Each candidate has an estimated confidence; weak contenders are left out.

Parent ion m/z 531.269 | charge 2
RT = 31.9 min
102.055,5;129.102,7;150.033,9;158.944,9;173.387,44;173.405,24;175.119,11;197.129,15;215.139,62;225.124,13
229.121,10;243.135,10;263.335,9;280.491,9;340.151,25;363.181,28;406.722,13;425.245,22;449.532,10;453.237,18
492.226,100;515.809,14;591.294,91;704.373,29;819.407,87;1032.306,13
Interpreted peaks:
175.119 y1 +R
363.181 y3 +GM
492.226 y4 +E
591.294 y5 +V
704.373 y6 +L
819.407 y7 +D
243.135 b2 +EI
225.124 b2-H2O
340.151 b3-H2O
453.237 b4-H2O
102.055 a1
215.139 a2
229.121 int(ID)
Likeliest peptide: EIDLVEGMR (confidence 99%)
PTMs: none
Chemical formula: C44H76N12O16S
Calculated monoisotopic mass: 1060.5223 Da
Protein: Chaperonin GroEL (groL2, A0A0D8FWT3)
Stretches of unproven order: E1-I2, G7-M8

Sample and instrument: Sampled organism(s): Ferrimicrobium acidiphilum DSM 19497. Experimental condition: run type: fraction series; strain: DSM 19497; material: cells; fraction: basic reverse phase fraction 05. Protein cleavage by trypsin. Instrument and fragmentation method: Orbitrap Fusion, HCD.